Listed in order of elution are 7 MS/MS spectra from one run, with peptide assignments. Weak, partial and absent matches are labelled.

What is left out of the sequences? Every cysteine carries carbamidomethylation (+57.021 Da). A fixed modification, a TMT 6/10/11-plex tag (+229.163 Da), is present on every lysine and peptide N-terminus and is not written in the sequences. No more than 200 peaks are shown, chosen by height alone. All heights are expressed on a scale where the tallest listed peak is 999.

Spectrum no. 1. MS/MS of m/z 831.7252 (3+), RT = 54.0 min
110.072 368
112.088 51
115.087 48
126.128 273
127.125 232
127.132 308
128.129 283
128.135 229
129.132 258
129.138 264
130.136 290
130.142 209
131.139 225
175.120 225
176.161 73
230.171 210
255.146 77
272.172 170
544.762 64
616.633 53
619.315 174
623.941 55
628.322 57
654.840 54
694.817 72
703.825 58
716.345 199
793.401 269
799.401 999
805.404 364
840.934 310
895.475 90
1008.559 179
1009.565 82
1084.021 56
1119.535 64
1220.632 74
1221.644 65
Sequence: TNSSDS(ph)ERSPDLGHSTQIPR
P(correct): 25%
Competing matches: T(ph)NSSDSERSPDLGHSTQIPR (20%); TNSSDSERS(ph)PDLGHSTQIPR (15%); TNSS(ph)DSERSPDLGHSTQIPR (15%); something else (25%)
Too few site-determining ions to place the modification firmly.
Ion assignments, assuming the first: 175.12 y1+, 272.17 y2+, 895.48 y8+, 1008.56 y9+, 1220.63 y11+, 619.32 b4+, 255.15 y2-NH3+, 716.35 b5-H2O+, 544.76 b8-H3PO4++, 110.07 imm H, 112.09 imm R-NH3, 230.17 cleaved tag, 126.13 tag reporter, 127.13 tag reporter, 127.13 tag reporter, 128.13 tag reporter, 128.14 tag reporter, 129.13 tag reporter, 129.14 tag reporter, 130.14 tag reporter, 130.14 tag reporter, 131.14 tag reporter, 1009.57 y9+ M+1, 1221.64 y11+ M+1

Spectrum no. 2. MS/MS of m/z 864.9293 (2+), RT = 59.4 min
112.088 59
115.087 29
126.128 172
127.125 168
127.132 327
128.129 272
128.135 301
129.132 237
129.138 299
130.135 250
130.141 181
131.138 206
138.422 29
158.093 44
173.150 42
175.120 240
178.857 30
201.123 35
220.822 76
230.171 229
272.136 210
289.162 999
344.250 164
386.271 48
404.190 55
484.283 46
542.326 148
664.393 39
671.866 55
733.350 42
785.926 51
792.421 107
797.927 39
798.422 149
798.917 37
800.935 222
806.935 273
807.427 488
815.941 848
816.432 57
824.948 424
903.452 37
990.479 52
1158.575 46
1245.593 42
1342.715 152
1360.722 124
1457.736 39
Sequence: RSS(ph)VSGISLEDNR
P(correct): 80%
Competing matches: RS(ph)SVSGISLEDNR (10%); RSSVS(ph)GISLEDNR (5%)
Too few site-determining ions to place the modification firmly.
Ion assignments, assuming the first: 175.12 y1+, 289.16 y2+, 404.19 y3+, 733.35 y6+, 903.45 y8+, 990.48 y9+, 386.27 b1+, 158.09 y1-NH3+, 272.14 y2-NH3+, 1158.58 y11-H3PO4+, 1245.59 y12-H3PO4+, 542.33 b3-H3PO4+, 1342.72 b11-H3PO4+, 671.87 b11-H3PO4++, 815.94 prec-H3PO4++, 201.12 int IS, 112.09 imm R-NH3, 230.17 cleaved tag, 126.13 tag reporter, 127.13 tag reporter, 127.13 tag reporter, 128.13 tag reporter, 128.14 tag reporter, 129.13 tag reporter, 129.14 tag reporter, 130.14 tag reporter, 130.14 tag reporter, 131.14 tag reporter

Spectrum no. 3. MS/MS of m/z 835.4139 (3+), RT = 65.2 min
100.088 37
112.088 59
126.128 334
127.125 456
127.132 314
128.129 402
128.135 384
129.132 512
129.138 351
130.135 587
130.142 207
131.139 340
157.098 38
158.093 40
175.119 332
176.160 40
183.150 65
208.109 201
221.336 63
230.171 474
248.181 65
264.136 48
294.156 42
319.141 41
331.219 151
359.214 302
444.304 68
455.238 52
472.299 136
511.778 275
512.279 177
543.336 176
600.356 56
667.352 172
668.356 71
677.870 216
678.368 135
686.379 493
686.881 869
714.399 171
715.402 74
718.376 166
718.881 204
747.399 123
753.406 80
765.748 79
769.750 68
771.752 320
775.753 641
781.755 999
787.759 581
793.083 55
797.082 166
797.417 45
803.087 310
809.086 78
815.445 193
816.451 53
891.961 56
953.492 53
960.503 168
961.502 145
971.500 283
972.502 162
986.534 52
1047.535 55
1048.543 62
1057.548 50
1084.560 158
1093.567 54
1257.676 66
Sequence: ELAGNTSS(ph)PPLSPGRPSPM(ox)QR
P(correct): 65%
Competing matches: ELAGNTS(ph)SPPLSPGRPSPM(ox)QR (15%); ELAGNTSSPPLSPGRPS(ph)PM(ox)QR (5%); something else (15%)
Too few site-determining ions to place the modification firmly.
Ion assignments, assuming the first: 175.12 y1+, 718.38 y13++, 359.21 b1+, 472.30 b2+, 543.34 b3+, 600.36 b4+, 714.40 b5+, 815.45 b6+, 158.09 y1-NH3+, 667.35 y6-CH4SO+, 686.38 y13-CH4SO++, 971.50 b8-H3PO4+, 331.22 a1+, 444.30 a2+, 112.09 imm R-NH3, 230.17 cleaved tag, 126.13 tag reporter, 127.13 tag reporter, 127.13 tag reporter, 128.13 tag reporter, 128.14 tag reporter, 129.13 tag reporter, 129.14 tag reporter, 130.14 tag reporter, 130.14 tag reporter, 131.14 tag reporter, 668.36 y6-CH4SO+ M+1, 715.40 b5+ M+1, 718.88 y13++ M+1, 816.45 b6+ M+1, 972.50 b8-H3PO4+ M+1

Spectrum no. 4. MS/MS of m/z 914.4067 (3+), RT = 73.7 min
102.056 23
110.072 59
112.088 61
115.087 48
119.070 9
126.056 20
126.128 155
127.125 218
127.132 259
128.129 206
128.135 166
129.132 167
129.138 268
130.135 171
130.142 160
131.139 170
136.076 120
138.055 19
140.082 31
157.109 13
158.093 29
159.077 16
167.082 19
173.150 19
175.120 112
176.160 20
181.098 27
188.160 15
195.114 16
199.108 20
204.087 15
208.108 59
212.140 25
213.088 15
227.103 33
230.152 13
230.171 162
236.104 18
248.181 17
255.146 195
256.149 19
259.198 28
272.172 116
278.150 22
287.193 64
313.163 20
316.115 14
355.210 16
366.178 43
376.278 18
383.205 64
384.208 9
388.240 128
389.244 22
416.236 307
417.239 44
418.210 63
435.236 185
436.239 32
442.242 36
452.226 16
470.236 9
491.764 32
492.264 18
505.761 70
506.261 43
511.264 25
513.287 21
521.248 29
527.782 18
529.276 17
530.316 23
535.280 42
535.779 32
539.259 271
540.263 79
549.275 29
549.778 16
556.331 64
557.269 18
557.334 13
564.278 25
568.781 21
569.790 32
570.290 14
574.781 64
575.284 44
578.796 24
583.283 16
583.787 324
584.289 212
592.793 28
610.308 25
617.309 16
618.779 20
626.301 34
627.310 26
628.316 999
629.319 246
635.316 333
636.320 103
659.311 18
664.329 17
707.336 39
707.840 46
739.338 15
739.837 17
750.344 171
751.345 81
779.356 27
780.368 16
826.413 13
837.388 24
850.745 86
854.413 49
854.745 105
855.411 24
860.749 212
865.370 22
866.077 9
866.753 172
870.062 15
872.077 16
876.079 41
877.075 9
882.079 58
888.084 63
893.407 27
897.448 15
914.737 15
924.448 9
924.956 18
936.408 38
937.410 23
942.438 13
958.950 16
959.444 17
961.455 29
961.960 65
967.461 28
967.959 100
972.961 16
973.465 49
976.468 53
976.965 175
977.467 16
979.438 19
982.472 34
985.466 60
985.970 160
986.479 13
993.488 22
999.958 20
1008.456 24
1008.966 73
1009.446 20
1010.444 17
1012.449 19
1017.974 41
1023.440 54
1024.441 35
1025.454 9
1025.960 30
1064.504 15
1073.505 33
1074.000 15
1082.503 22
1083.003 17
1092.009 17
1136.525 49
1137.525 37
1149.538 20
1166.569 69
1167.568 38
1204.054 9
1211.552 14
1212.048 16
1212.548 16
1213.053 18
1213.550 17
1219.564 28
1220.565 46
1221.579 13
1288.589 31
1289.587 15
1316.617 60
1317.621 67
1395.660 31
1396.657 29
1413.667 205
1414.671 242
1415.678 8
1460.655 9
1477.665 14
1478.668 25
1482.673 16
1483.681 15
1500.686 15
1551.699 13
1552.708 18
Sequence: GEPDPERSS(ph)PPM(ox)LSADDAEYPR
P(correct): 95%
Chemical formula: C109[13C]4H175N29[15N]O45PS; Monoisotopic mass: 2740.1890 Da; Matched intensity: 65%; Residues whose order the peaks leave open: P5-E6, P10-M12
Ion assignments: 175.12 y1+, 272.17 y2+, 435.24 y3+, 564.28 y4+, 635.32 y5+, 750.34 y6+, 865.37 y7+, 936.41 y8+, 1023.44 y9+, 1136.53 y10+, 1477.67 y13+, 739.34 y13++, 287.19 b1+, 416.24 b2+, 513.29 b3+, 628.32 b4+, 854.41 b6+, 505.76 b7++, 549.28 b8++, 157.11 y1-H2O+, 158.09 y1-NH3+, 255.15 y2-NH3+, 418.21 y3-NH3+, 617.31 y5-H2O+, 1219.56 y11-CH4SO+, 1316.62 y12-CH4SO+, 1413.67 y13-CH4SO+, 707.34 y13-CH4SO++, 1008.46 y18-H3PO4++, 610.31 b4-H2O+, 993.49 b7-NH3+, 1166.57 b9-H3PO4+, 583.79 b9-H3PO4++, 259.20 a1+, 388.24 a2+, 826.41 a6+, 159.08 int SA, 195.11 int PP, 199.11 int EP-CO, 213.09 int PD, 227.10 int EP, 316.12 int DAE, 383.21 int PER, 470.24 int PERS, 102.06 imm E, 112.09 imm R-NH3, 136.08 imm Y, 230.17 cleaved tag, 126.13 tag reporter, 127.13 tag reporter, 127.13 tag reporter, 128.13 tag reporter, 128.14 tag reporter, 129.13 tag reporter, 129.14 tag reporter, 130.14 tag reporter, 130.14 tag reporter, 131.14 tag reporter, 256.15 y2-NH3+ M+1, 384.21 int PER M+1, 389.24 a2+ M+1, 417.24 b2+ M+1, 436.24 y3+ M+1, 506.26 b7++ M+1, 549.78 b8++ M+1, 584.29 b9-H3PO4++ M+1, 629.32 b4+ M+1, 636.32 y5+ M+1, 707.84 y13-CH4SO++ M+1, 739.84 y13++ M+1, 751.35 y6+ M+1, 855.41 b6+ M+1, 937.41 y8+ M+1, 1024.44 y9+ M+1, 1137.53 y10+ M+1, 1167.57 b9-H3PO4+ M+1, 1317.62 y12-CH4SO+ M+1, 1414.67 y13-CH4SO+ M+1, 1415.68 y13-CH4SO+ M+2

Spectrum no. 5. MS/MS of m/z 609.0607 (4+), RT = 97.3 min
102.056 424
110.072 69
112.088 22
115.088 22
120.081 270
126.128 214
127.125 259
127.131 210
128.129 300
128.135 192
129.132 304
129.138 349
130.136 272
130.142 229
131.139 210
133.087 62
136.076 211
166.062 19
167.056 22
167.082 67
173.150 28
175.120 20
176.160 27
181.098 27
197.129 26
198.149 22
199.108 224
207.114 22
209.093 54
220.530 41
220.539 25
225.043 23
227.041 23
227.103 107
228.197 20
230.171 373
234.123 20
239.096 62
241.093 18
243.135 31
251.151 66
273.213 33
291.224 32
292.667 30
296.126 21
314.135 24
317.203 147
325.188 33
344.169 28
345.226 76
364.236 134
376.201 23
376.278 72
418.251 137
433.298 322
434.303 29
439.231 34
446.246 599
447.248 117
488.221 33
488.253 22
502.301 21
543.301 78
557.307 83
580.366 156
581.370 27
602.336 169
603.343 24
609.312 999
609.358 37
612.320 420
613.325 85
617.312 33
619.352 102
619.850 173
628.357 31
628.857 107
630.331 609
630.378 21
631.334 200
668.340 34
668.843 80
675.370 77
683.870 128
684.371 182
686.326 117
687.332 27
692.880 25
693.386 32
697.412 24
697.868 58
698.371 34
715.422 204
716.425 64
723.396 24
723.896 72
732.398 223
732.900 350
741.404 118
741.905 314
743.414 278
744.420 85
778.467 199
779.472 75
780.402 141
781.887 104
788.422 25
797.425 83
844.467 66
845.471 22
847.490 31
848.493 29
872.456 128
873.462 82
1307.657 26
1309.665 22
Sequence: SEPSLEPESFRS(ph)PTFGK
P(correct): 95%
Chemical formula: C100[13C]8H168N23[15N]2O36P; Monoisotopic mass: 2432.2031 Da; Matched intensity: 69%; Residues whose order the peaks leave open: P7-E8, S9-S12, P13-T14
Ion assignments: 376.28 y1+, 433.30 y2+, 580.37 y3+, 778.47 y5+, 668.34 y9++, 317.20 b1+, 446.25 b2+, 543.30 b3+, 630.33 b4+, 743.41 b5+, 872.46 b6+, 847.49 y6-H3PO4+, 502.30 y7-H3PO4++, 619.35 y9-H3PO4++, 683.87 y10-H3PO4++, 732.40 y11-H3PO4++, 612.32 b4-H2O+, 418.25 a2+, 602.34 a4+, 715.42 a5+, 844.47 a6+, 181.10 int PT-H2O, 199.11 int PT, 209.09 int EP-H2O, 227.10 int EP, 243.14 int LE, 296.13 int EPS-H2O, 314.14 int EPS, 102.06 imm E, 112.09 imm R-NH3, 120.08 imm F, 230.17 cleaved tag, 126.13 tag reporter, 127.13 tag reporter, 127.13 tag reporter, 128.13 tag reporter, 128.14 tag reporter, 129.13 tag reporter, 129.14 tag reporter, 130.14 tag reporter, 130.14 tag reporter, 131.14 tag reporter, 434.30 y2+ M+1, 447.25 b2+ M+1, 581.37 y3+ M+1, 603.34 a4+ M+1, 613.33 b4-H2O+ M+1, 631.33 b4+ M+1, 684.37 y10-H3PO4++ M+1, 716.43 a5+ M+1, 732.90 y11-H3PO4++ M+1, 744.42 b5+ M+1, 779.47 y5+ M+1, 845.47 a6+ M+1, 848.49 y6-H3PO4+ M+1, 873.46 b6+ M+1

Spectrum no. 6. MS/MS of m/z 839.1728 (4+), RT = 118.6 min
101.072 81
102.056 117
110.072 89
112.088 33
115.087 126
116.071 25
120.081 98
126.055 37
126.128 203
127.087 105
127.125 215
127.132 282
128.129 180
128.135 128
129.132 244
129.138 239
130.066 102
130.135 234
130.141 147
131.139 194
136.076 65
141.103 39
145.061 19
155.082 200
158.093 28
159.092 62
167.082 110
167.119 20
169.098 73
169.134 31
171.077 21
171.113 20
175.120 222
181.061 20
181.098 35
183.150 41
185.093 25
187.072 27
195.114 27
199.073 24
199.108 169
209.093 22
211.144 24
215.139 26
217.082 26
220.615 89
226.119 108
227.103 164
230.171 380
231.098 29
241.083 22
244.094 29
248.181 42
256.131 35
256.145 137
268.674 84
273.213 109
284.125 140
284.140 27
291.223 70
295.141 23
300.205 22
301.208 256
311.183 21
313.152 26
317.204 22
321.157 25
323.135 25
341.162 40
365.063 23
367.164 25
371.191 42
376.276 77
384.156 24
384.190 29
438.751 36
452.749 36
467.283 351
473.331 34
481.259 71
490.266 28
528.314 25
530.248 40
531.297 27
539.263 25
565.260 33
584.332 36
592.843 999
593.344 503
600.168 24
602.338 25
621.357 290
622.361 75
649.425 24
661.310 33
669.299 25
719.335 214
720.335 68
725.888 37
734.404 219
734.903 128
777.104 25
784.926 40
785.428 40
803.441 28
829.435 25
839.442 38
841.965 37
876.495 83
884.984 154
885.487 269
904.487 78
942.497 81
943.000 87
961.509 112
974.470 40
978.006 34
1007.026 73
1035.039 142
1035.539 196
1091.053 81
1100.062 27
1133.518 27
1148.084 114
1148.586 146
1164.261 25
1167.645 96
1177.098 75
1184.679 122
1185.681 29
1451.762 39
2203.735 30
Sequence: APS(ph)PGPWGPEGGADSLTPADPTREGLAATLR
P(correct): 90%
Chemical formula: C140[13C]4H227N39[15N]O50P; Monoisotopic mass: 3352.6292 Da; Matched intensity: 76%; Residues whose order the peaks leave open: P2-S3, P4-G5, P6-G8, P9-E10, G11-A13, S15-L16, P18-D20, P21-L30
Ion assignments: 175.12 y1+, 1184.68 y11+, 592.84 y11++, 734.40 y14++, 784.93 y15++, 884.98 y17++, 942.50 y18++, 1035.04 y21++, 1148.08 y23++, 301.21 b1+, 565.26 b3+, 719.34 b5+, 158.09 y1-NH3+, 1167.65 y11-NH3+, 584.33 y11-NH3++, 725.89 y14-NH3++, 1091.05 y22-NH3++, 467.28 b3-H3PO4+, 621.36 b5-H3PO4+, 904.49 b7-H3PO4+, 961.51 b8-H3PO4+, 273.21 a1+, 127.09 int PG-CO, 141.10 int PA-CO, 155.08 int PG, 169.10 int PA, 171.11 int GL, 181.10 int TP-H2O, 187.07 int EG, 199.11 int TP, 209.09 int PE-H2O, 215.14 int LT, 227.10 int PE, 244.09 int EGG, 256.15 int PW-CO, 284.13 int GPE, 284.14 int PW, 341.16 int GPW, 371.19 int EGLA, 102.06 imm E, 112.09 imm R-NH3, 159.09 imm W, 230.17 cleaved tag, 126.13 tag reporter, 127.13 tag reporter, 127.13 tag reporter, 128.13 tag reporter, 128.14 tag reporter, 129.13 tag reporter, 129.14 tag reporter, 130.14 tag reporter, 130.14 tag reporter, 131.14 tag reporter, 593.34 y11++ M+1, 622.36 b5-H3PO4+ M+1, 720.34 b5+ M+1, 734.90 y14++ M+1, 785.43 y15++ M+1, 885.49 y17++ M+1, 943.00 y18++ M+1, 1035.54 y21++ M+1, 1148.59 y23++ M+1, 1185.68 y11+ M+1

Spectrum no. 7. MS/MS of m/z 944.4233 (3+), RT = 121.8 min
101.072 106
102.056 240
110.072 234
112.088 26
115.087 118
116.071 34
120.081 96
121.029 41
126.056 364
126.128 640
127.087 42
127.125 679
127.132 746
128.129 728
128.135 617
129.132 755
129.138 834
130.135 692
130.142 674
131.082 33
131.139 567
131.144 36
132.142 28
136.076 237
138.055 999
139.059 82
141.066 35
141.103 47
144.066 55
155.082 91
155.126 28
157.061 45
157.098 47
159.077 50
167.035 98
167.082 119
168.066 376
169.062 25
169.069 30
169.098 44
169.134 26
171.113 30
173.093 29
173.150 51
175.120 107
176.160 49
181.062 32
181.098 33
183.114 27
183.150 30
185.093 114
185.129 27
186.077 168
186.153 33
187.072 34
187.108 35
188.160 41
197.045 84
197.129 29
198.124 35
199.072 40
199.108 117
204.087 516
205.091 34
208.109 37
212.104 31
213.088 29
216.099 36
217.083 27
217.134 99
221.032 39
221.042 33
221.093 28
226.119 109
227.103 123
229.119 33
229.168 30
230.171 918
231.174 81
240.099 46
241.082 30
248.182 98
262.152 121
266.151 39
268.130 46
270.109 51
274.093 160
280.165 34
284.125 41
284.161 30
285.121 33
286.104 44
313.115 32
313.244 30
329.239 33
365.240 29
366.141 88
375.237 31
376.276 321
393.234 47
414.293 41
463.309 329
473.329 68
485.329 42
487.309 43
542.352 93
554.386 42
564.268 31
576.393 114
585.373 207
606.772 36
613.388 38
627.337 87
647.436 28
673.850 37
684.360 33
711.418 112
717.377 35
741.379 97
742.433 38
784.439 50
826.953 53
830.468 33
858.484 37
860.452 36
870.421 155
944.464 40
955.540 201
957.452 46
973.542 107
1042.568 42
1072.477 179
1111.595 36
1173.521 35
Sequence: YFSGGESDTGSSAESSPFGS(ph)PLLSR
P(correct): 95%
Chemical formula: C116[13C]4H181N29[15N]O47P; Monoisotopic mass: 2830.2538 Da; Matched intensity: 56%; Residues whose order the peaks leave open: F2-S3, G10-S20, P21-L22
Ion assignments: 175.12 y1+, 262.15 y2+, 375.24 y3+, 585.37 y5+, 393.23 b1+, 627.34 b3+, 684.36 b4+, 741.38 b5+, 870.42 b6+, 957.45 b7+, 1072.48 b8+, 1173.52 b9+, 711.42 y7-H3PO4+, 858.48 y8-H3PO4+, 955.54 y9-H3PO4+, 1042.57 y10-H3PO4+, 365.24 a1+, 102.06 imm E, 112.09 imm R-NH3, 120.08 imm F, 136.08 imm Y, 230.17 cleaved tag, 126.13 tag reporter, 127.13 tag reporter, 127.13 tag reporter, 128.13 tag reporter, 128.14 tag reporter, 129.13 tag reporter, 129.14 tag reporter, 130.14 tag reporter, 130.14 tag reporter, 131.14 tag reporter, 131.14 tag reporter, 132.14 tag reporter M+1, 231.17 cleaved tag M+1

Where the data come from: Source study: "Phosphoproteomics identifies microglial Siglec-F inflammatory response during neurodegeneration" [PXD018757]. Material from Mus musculus was analysed. Conditions of this sample: method: TMT labelled, phosphopeptide enrichment, LC-MS/MS. Digestion protease: trypsin. Ions fragmented via HCD.